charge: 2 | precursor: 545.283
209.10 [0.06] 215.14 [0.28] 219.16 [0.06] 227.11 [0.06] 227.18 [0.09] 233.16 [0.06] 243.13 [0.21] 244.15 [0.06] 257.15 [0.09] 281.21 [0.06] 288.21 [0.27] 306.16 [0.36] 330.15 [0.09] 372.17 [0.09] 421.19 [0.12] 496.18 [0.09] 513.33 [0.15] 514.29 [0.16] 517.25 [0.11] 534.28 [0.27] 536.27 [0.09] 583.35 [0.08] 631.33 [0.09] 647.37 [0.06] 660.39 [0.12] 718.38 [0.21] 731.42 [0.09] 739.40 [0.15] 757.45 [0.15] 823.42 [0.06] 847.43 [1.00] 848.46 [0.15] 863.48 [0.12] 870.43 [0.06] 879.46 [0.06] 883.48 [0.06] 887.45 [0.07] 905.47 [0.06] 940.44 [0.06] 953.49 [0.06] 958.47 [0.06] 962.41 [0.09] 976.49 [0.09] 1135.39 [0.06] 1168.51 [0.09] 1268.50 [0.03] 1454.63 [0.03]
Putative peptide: LEEALLDMR
Reliability: 99%
Runners-up: none in contention
Chemical formula: C46H80N12O16S | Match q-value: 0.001
Assignments: 847.43 y7; 306.16 y2; 215.14 a2; 534.28 y4; 243.13 b2; 421.19 y3; 517.25 y4-17; 227.18 internal-LL; 536.27 prec-18^2+; 976.49 y8; 647.37 y5; 958.47 y8-18

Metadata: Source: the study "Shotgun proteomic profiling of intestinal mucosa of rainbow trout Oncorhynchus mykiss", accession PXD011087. Species sampled: Oncorhynchus mykiss. Conditions of this sample: material: posterior intestinal mucosa; treatment: Yersinia ruckeri biotype 1 (CSF007-82) bath exposure; time: 3 days post exposure; extract: FASP tryptic digest. Enzymatic digestion was performed using trypsin. The data come from TripleTOF 5600.